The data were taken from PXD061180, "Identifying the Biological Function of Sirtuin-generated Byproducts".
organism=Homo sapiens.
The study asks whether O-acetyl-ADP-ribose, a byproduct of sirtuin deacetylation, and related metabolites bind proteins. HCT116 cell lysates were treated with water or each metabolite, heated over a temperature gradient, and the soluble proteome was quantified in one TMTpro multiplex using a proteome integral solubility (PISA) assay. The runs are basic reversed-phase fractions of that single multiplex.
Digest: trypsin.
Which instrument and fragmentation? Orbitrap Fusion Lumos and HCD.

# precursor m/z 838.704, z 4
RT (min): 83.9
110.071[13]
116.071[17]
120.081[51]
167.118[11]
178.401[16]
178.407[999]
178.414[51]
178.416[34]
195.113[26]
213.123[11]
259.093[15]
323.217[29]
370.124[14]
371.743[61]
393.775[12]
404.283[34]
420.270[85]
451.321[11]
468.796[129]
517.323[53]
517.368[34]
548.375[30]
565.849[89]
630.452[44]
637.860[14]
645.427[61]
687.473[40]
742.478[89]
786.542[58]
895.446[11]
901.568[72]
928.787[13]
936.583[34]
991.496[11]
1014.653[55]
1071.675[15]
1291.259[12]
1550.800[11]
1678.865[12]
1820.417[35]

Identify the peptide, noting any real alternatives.
[+304.2071]-VLLGVDLGSM[+15.9949]DEEEEIATPPPPPPPK[+304.2071]
Match confidence: 99%

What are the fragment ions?
y6²⁺ 468.796; y8²⁺ 565.849; y4 742.478; y5²⁺ 420.270; b6 901.568; y3 645.427; y4²⁺ 371.743; b5 786.542; b7 1014.653; y7²⁺ 517.323; b3 630.452; b4 687.473; y6 936.583; b2 517.368; b1 404.283; y2 548.375; y3²⁺ 323.217; internal PP 195.113; b8 1071.675; internal EE 259.093; b13 1678.865; y1 451.321; internal PP-CO 167.118

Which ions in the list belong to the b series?
b1, b2, b3, b4, b5, b6, b7, b8 and b13.